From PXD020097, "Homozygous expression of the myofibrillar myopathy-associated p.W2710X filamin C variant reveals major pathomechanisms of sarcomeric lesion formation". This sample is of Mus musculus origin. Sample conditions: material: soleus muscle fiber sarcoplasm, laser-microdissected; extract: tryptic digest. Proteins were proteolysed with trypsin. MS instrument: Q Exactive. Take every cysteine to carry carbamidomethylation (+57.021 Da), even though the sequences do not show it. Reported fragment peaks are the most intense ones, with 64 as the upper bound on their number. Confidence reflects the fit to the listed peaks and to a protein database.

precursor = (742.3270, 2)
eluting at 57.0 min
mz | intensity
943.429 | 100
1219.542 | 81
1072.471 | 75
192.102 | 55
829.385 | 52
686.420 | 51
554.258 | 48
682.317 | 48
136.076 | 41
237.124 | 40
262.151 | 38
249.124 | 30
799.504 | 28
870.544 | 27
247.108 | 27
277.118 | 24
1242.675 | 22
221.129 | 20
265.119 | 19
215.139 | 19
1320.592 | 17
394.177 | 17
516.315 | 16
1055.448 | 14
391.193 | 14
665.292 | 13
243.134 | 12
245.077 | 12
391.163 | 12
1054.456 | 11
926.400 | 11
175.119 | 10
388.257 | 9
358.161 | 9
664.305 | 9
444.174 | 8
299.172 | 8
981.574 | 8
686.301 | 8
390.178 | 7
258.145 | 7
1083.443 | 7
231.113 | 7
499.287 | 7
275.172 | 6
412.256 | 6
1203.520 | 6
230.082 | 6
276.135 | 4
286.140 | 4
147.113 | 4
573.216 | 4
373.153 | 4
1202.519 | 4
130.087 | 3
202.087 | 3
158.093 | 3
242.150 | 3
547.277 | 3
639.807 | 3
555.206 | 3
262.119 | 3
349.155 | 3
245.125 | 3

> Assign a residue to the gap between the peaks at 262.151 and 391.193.
The spacing comes out at 129.042. That corresponds to glutamate (E), residue mass 129.043.

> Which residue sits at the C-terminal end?
The residue is arginine (R).

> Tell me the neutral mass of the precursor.
Taking the proton mass 1.00728 off the m/z and then multiplying by 2 gives 1482.639 Da.

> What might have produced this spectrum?
YTFENFQYESR
Confidence: 99%
Lower-ranked matches: n/a

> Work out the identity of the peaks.
- y1, 175.119
- y2, 262.151
- y3, 391.193
- y4, 554.258
- y5, 682.317
- y6, 829.385
- y7, 943.429
- y8, 1072.471
- y9, 1219.542
- y10, 1320.592
- b2, 265.119
- y1-NH3, 158.093
- y2-NH3, 245.125
- y5-H2O, 664.305
- y5-NH3, 665.292
- y7-NH3, 926.400
- y8-H2O, 1054.456
- y8-NH3, 1055.448
- y9-NH3, 1202.519
- b2-H2O, 247.108
- b3-H2O, 394.177
- a2, 237.124
- int. TF-CO, 221.129
- int. TF-H2O, 231.113
- int. TF, 249.124
- int. NF, 262.119
- int. FQ, 276.135
- int. FE, 277.118
- int. FEN-H2O, 373.153
- int. NFQ, 390.178
- int. FEN, 391.163
- imm(Y), 136.076

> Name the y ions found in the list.
y1, y2, y3, y4, y5, y6, y7, y8, y9 and y10.

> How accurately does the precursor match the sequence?
The error is -1.4 ppm, given a calculated m/z of 742.3281.

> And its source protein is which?
Myozenin-2 (Myoz2, Q9JJW5), residues 68 to 78.

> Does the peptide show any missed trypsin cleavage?
Zero missed sites.